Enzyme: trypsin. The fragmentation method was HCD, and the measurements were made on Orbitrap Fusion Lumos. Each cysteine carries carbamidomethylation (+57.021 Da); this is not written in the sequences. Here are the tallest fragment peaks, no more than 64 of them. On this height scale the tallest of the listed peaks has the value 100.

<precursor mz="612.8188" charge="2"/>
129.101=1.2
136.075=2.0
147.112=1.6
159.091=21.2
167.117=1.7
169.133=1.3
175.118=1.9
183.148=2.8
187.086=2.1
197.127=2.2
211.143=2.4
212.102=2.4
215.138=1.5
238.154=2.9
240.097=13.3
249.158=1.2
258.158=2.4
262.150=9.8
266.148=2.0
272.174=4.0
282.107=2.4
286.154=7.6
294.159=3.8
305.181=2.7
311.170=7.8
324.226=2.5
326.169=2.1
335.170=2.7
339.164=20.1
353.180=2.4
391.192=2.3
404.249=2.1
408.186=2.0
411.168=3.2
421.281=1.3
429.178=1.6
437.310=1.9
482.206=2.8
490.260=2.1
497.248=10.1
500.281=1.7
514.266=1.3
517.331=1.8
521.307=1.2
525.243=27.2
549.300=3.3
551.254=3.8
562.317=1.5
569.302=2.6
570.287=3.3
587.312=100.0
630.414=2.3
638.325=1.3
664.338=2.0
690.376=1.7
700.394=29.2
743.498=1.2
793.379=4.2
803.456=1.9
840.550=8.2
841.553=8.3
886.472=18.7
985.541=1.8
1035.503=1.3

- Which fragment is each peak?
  [(159.091, "Imm-W"), (169.133, "int(PV-CO)"), (175.118, "y1"), (183.148, "int(LP-CO)"), (197.127, "int(PV)"), (211.143, "int(LP)"), (212.102, "a2"), (240.097, "b2"), (258.158, "int(VW-CO)"), (262.150, "y2"), (286.154, "int(VW)"), (294.159, "y5++"), (311.170, "a3"), (326.169, "int(PVE)"), (339.164, "b3"), (391.192, "y3"), (490.260, "y4"), (497.248, "a4"), (525.243, "b4"), (569.302, "y5-H2O"), (570.287, "y5-NH3"), (587.312, "y5"), (638.325, "b5"), (700.394, "y6"), (886.472, "y7"), (985.541, "y8")]

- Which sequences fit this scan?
  * (-17.03)-QQVWLPVESR, probability 99%

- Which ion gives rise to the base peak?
  Ion: y5. m/z: 587.312. Corresponds to the last 5 residues (PVESR), charge 1+.

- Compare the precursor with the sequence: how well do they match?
  Expected m/z 612.8222; deviation -5.6 ppm.